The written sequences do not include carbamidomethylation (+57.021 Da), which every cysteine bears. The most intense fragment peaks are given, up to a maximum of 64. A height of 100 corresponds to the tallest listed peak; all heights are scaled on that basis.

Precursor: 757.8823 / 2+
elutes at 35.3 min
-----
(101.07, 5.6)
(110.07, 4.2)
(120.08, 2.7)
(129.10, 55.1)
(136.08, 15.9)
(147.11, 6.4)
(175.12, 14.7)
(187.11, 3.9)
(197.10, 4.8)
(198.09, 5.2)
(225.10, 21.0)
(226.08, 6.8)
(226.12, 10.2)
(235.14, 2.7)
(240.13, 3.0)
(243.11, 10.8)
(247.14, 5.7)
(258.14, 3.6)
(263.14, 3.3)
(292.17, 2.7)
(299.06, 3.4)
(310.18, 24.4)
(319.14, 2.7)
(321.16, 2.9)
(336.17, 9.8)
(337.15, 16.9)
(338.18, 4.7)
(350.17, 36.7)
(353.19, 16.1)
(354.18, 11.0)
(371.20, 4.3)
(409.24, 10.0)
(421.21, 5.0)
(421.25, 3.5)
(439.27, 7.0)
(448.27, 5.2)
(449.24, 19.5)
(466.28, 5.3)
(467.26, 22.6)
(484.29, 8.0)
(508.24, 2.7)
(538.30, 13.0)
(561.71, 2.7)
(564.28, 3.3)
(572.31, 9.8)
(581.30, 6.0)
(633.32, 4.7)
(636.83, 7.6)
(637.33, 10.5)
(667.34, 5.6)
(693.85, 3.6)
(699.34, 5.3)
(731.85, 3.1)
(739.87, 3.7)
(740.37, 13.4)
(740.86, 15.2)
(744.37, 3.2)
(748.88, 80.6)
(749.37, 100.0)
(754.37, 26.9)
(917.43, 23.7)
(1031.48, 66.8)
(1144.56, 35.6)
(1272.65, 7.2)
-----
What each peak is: 101.07 is a1+; 136.08 is immonium Y; 175.12 is y1+; 225.10 is b2-H2O+; 226.08 is b2-NH3+; 243.11 is b2+; 321.16 is y2-NH3+; 338.18 is y2+; 353.19 is b3-H2O+; 354.18 is b3-NH3+; 371.20 is b3+; 466.28 is b4-H2O+; 467.26 is b4-NH3+; 484.29 is b4+; 538.30 is y4+; 581.30 is b5-NH3+; 636.83 is y10++; 637.33 is y10++ isotope; 667.34 is y5+; 693.85 is y11++; 744.37 is b6-NH3+; 748.88 is precursor-H2O++; 749.37 is precursor-NH3++; 754.37 is y6+; 917.43 is y7+; 1031.48 is y8+; 1144.56 is y9+; 1272.65 is y10+
Peptide call: QNKINYSESLYR
Certainty: 0.99
Chemical formula: C66H103N19O22
Monoisotopic mass: 1513.7525 Da
Bonds covered: 10 of 11

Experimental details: Taxon: Homo sapiens. Sample details: method: strong cation exchange fractionation; extract: strong cation exchange peptide fraction; fraction: SCX fraction X. Peptides were generated by digestion with trypsin. The method of fragmentation was HCD.